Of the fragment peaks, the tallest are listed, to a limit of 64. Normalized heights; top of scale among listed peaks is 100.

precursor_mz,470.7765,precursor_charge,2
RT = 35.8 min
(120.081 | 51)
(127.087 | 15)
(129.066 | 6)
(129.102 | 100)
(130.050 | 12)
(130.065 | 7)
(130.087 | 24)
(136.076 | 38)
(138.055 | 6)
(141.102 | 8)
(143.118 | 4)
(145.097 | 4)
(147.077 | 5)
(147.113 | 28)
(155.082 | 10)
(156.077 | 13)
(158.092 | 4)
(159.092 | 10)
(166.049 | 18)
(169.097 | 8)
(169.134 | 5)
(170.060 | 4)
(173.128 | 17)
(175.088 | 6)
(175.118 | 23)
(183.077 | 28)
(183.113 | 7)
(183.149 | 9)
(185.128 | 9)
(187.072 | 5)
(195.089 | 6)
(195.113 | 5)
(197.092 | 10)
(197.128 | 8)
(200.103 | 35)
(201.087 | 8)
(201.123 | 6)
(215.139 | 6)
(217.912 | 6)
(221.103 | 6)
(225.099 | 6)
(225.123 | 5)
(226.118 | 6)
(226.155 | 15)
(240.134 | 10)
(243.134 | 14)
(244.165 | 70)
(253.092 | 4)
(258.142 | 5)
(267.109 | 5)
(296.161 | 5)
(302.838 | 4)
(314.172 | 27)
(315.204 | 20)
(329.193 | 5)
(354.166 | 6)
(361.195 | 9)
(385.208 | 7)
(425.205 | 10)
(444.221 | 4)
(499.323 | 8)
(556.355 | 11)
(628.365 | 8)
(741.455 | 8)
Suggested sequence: AQIEAIAPK
Probability correct: 0.99
Mods: none | Cleavages seen: 6 of 8 | Neutral mass: 939.538 Da | Stretches of unproven order: A1-Q2, A5-I6
Peak identities:
129.102 → y1-H2O
244.165 → y2
200.103 → b2
183.077 → b2-NH3
147.113 → y1
314.172 → internal IEA
130.087 → y1-NH3
315.204 → y3
226.155 → y2-H2O
425.205 → b4-NH3
499.323 → y5
628.365 → y6
741.455 → y7
385.208 → internal EAIA
296.161 → b3-NH3

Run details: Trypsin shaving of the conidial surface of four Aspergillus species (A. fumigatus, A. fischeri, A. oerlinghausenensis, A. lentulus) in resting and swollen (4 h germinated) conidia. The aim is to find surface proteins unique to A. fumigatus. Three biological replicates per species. Sample details: material: conidial surface peptides (trypsin shaving); medium: potato dextrose agar. The proteins had been digested by trypsin. Instrument for these spectra: Q Exactive HF.